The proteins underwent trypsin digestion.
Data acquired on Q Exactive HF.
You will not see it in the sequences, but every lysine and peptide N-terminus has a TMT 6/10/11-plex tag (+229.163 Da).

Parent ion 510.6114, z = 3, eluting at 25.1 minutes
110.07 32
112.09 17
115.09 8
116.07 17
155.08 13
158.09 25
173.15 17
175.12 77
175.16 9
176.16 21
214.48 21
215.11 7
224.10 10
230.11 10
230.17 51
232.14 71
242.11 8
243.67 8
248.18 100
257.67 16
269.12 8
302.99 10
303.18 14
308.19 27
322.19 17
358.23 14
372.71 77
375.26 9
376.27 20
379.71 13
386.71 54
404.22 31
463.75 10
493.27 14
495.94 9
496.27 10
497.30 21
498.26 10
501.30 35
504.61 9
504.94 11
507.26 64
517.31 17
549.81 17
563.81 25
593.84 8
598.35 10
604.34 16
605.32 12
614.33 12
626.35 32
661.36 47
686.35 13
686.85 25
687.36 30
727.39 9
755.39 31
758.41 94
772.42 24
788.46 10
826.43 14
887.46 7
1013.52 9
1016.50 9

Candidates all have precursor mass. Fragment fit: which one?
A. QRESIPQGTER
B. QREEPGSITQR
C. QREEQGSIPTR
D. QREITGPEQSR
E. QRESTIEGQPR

Candidate B. Count the b and y ions that match: 6 for A, 20 for B, 10 for C, 6 for D and 6 for E.

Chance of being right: 0.99
Peak labels:
imm. R-NH3	112.09
int(PG)	155.08
y(1)-NH3	158.09
y(1)	175.12
int(PGS-H2O)	224.10
int(TQ)	230.11
cleaved tag	230.17
int(PGS)	242.11
b(2)^2	257.67
y(2)	303.18
b(3)^2	322.19
b(1)	358.23
y(7)^2	379.71
b(4)^2	386.71
y(3)	404.22
b(6)^2	463.75
b(2)-NH3	497.30
b(7)-H2O^2	498.26
precursor-H2O^3	504.61
precursor-NH3^3	504.94
b(7)^2	507.26
y(4)	517.31
b(8)^2	563.81
y(5)	604.34
b(9)-H2O^2	605.32
b(9)^2	614.33
b(3)-NH3	626.35
y(6)	661.36
b(4)-NH3	755.39
y(7)	758.41
b(4)	772.42
y(8)	887.46
b(7)	1013.52
y(9)	1016.50